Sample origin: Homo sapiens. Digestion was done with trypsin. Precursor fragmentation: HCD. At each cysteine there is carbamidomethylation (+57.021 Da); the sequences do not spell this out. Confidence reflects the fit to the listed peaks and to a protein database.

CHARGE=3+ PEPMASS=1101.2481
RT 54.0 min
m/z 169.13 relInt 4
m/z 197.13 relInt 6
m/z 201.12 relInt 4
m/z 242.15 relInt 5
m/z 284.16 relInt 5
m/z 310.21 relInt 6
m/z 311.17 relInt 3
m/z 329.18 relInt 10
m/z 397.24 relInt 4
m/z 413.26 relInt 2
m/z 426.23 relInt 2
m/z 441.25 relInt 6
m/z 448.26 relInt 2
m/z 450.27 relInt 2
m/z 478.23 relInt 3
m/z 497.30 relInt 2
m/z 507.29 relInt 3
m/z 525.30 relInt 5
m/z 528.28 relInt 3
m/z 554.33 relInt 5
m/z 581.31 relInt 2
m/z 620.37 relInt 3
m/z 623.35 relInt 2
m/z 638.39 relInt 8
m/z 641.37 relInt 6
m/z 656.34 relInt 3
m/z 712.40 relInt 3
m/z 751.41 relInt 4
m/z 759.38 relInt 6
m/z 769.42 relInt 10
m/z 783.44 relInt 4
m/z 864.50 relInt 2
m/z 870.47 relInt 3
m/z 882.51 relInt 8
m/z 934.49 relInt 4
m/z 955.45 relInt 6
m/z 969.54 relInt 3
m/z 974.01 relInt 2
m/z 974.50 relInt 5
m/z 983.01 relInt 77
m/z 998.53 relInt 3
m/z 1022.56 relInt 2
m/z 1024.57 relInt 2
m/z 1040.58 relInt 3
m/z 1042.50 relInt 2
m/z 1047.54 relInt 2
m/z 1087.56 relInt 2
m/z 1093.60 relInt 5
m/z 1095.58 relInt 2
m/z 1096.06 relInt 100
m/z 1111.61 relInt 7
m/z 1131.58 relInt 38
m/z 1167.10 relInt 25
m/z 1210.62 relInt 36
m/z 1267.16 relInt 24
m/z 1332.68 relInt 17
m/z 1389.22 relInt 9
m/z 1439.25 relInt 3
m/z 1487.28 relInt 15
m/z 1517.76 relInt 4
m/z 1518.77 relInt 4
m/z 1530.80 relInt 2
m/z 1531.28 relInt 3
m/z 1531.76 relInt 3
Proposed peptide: GALSPVLMLSAAPEPPPRPPPALSPPGSGPGSGSR
Conf.: 0.90
PTMs: none
Chemical formula: C146H237N41O44S
Theoretical neutral mass: 3300.7289 Da
Error: -1.9 ppm
Share of listed intensity explained: 93%
Protein's organism: Homo sapiens
Peak identities: internal PV-CO = 169.13, internal PV = 197.13, internal LS = 201.12, b3 = 242.15, internal SPV = 284.16, internal PVL = 310.21, b4-H2O = 311.17, b4 = 329.18, internal LSPV = 397.24, b5 = 426.23, internal PVLM = 441.25, internal PPPR = 448.26, y11²⁺ = 478.23, a6 = 497.30, b6-H2O = 507.29, b6 = 525.30, internal PVLML = 554.33, b7-H2O = 620.37, b7 = 638.39, internal PVLMLS = 641.37, b8-H2O = 751.41, y17²⁺ = 759.38, b8 = 769.42, b9-H2O = 864.50, b9 = 882.51, y20²⁺ = 934.49, y11 = 955.45, b10 = 969.54, y21-H2O²⁺ = 974.01, y21-NH3²⁺ = 974.50, y21²⁺ = 983.01, b11-H2O = 1022.56, b11 = 1040.58, y12 = 1042.50, y22²⁺ = 1047.54, y23-NH3²⁺ = 1087.56, b12-H2O = 1093.60, p-NH3³⁺ = 1095.58, y23²⁺ = 1096.06, b12 = 1111.61, y24²⁺ = 1131.58, y25²⁺ = 1167.10, y26²⁺ = 1210.62, y27²⁺ = 1267.16, y28²⁺ = 1332.68, y29²⁺ = 1389.22, y31²⁺ = 1487.28, y17 = 1517.76, y17 M+1 = 1518.77, y32²⁺ = 1530.80